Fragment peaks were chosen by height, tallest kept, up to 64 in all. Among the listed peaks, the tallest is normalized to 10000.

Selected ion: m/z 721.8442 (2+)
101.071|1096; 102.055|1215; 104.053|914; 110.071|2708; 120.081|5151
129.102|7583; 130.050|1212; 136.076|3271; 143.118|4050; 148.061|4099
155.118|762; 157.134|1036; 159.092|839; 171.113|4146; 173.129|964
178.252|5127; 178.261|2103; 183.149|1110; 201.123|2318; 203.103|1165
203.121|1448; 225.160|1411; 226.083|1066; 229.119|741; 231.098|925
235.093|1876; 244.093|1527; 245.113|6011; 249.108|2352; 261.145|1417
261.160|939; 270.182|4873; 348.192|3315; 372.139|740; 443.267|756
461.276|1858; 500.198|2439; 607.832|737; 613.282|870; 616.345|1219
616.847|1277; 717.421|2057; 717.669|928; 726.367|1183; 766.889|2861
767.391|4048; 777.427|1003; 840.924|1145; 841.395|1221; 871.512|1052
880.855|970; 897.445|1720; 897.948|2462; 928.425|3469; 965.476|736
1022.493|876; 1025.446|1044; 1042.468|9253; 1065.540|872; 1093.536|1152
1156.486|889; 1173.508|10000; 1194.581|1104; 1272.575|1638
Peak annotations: none made
Likeliest peptide: no confident match
Precursor neutral mass: 1441.674 Da

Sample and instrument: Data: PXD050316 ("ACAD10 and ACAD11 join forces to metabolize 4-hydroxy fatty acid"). The origin of the sample is Homo sapiens. enzyme=Glu-C. Peptides were fragmented with HCD and the spectra were recorded on Orbitrap Fusion Lumos.